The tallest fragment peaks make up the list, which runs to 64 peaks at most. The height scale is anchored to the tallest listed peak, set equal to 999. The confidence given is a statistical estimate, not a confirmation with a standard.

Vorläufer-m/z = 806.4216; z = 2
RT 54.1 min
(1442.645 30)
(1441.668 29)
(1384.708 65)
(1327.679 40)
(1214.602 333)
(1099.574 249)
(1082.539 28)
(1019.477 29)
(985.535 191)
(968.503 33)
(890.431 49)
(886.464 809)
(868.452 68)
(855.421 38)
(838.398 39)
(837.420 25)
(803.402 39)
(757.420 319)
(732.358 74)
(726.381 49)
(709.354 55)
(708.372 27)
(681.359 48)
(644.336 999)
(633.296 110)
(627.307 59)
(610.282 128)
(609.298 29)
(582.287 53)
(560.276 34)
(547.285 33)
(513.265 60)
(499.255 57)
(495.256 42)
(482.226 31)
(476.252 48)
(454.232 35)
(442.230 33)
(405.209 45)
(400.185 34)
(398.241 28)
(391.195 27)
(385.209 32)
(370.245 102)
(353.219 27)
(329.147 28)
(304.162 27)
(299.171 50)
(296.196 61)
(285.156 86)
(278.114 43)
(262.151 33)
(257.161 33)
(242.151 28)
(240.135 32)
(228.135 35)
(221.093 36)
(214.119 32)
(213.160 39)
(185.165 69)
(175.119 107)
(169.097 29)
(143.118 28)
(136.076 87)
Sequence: AGVGLDNVEIPAATER
How sure: 0.99
Modified residues: none
Elemental formula: C68H114N20O25
Monoisotopic mass: 1610.8264 Da
Error: +1.4 ppm
Matched intensity: 80%
Backbone bonds with an ion: 13 of 15
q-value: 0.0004
Precursor neutral mass: 1610.829 Da
Order not shown by the fragments: A1-V3
Peaks accounted for:
(1442.645 30) none
(1441.668 29) none
(1384.708 65) y13+
(1327.679 40) y12+
(1214.602 333) y11+
(1099.574 249) y10+
(1082.539 28) y10-NH3+
(1019.477 29) none
(985.535 191) y9+
(968.503 33) b10+
(890.431 49) none
(886.464 809) y8+
(868.452 68) y8-H2O+
(855.421 38) b9+
(838.398 39) b9-NH3+
(837.420 25) none
(803.402 39) none
(757.420 319) y7+
(732.358 74) none
(726.381 49) b8+
(709.354 55) b8-NH3+
(708.372 27) b8-H2O+
(681.359 48) none
(644.336 999) y6+
(633.296 110) none
(627.307 59) b7+
(610.282 128) b7-NH3+
(609.298 29) b7-H2O+
(582.287 53) none
(560.276 34) none
(547.285 33) y5+
(513.265 60) b6+
(499.255 57) none
(495.256 42) b6-H2O+
(482.226 31) none
(476.252 48) y4+
(454.232 35) none
(442.230 33) LDNV internal
(405.209 45) y3+
(400.185 34) GLDN internal
(398.241 28) b5+
(391.195 27) none
(385.209 32) VGLD internal
(370.245 102) a5+
(353.219 27) IPAA internal
(329.147 28) DNV internal
(304.162 27) y2+
(299.171 50) none
(296.196 61) none
(285.156 86) b4+
(278.114 43) none
(262.151 33) none
(257.161 33) a4+
(242.151 28) none
(240.135 32) PAA internal
(228.135 35) b3+
(221.093 36) none
(214.119 32) NV internal
(213.160 39) none
(185.165 69) none
(175.119 107) y1+
(169.097 29) PA internal
(143.118 28) none
(136.076 87) none

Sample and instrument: Protease for the digest: trypsin. Fragmentation: HCD; instrument: Q Exactive.